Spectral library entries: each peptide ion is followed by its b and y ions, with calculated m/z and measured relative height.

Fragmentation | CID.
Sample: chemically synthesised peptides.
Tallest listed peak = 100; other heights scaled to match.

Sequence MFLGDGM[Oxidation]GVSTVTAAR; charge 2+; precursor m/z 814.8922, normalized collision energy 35
246.156	3	y2
279.116	10	b2
317.193	6	y3
392.200	11	b3
418.241	31	y4
449.222	2	b4
504.761	1	y10 2+
517.309	11	y5
533.271	4	y11 2+
564.249	15	b5
590.785	1	y12 2+
618.357	17	y6
619.296	12	y13 2+
621.270	3	b6
675.838	100	y14 2+
705.389	88	y7
749.372	17	y15 2+
768.305	14	b7
804.457	12	y8
825.327	5	b8
861.479	50	y9
924.395	25	b9
1008.514	11	y10
1011.427	8	b10
1065.536	36	y11
1112.475	4	b11
1180.563	13	y12
1211.543	12	b12
1237.584	47	y13
1312.591	6	b13
1350.668	8	y14
1383.628	5	b14
1454.665	7	b15

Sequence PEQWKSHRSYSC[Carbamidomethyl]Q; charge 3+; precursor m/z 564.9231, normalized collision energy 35
227.103	5	b2
307.107	3	y2
355.161	5	b3
394.139	2	y3
447.217	2	b7 2+
469.201	2	y7 2+
512.717	6	y8 2+
525.267	4	b8 2+
541.241	4	b4
557.202	3	y4
576.764	2	y9 2+
644.234	1	y5
650.315	12	b10 2+
669.336	9	b5
669.804	8	y10 2+
693.831	20	b11 2+
733.833	30	y11 2+
756.367	3	b6
773.846	100	b12 2+
798.355	21	y12 2+
800.336	3	y6
937.394	1	y7
1024.427	2	y8

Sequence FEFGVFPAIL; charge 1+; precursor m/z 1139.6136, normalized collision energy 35
413.276	20	y4
424.187	1	b3
560.344	21	y5
580.277	6	b5
659.413	1	y6
727.345	34	b6
824.398	3	b7
863.503	10	y8
895.435	27	b8
1008.519	100	b9

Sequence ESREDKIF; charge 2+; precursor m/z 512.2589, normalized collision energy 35
166.086	10	y1
217.082	2	b2
279.170	12	y2
373.183	5	b3
404.222	3	y6 2+
407.265	13	y3
429.719	100	b7 2+
447.738	18	y7 2+
522.292	2	y4
617.253	8	b5
651.335	2	y5
745.348	30	b6
807.436	1	y6
858.432	10	b7
894.468	2	y7

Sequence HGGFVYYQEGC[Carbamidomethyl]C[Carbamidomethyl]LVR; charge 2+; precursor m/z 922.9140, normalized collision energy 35
274.187	1	y2
387.271	2	y3
399.178	11	b4
498.246	27	b5
541.241	1	b9 2+
547.302	6	y4
661.309	27	b6
674.295	1	y10 2+
707.333	7	y5
723.829	2	y11 2+
764.354	51	y6
786.324	1	b13 2+
797.363	2	y12 2+
824.373	24	b7
825.874	5	y13 2+
854.385	5	y14 2+
893.397	32	y7
952.431	14	b8
1021.455	47	y8
1081.474	27	b9
1138.495	4	b10
1184.519	79	y9
1298.526	4	b11
1347.582	100	y10
1446.650	32	y11
1458.557	2	b12
1571.641	3	b13
1593.719	13	y12
1650.740	39	y13
1670.709	13	b14
1707.762	14	y14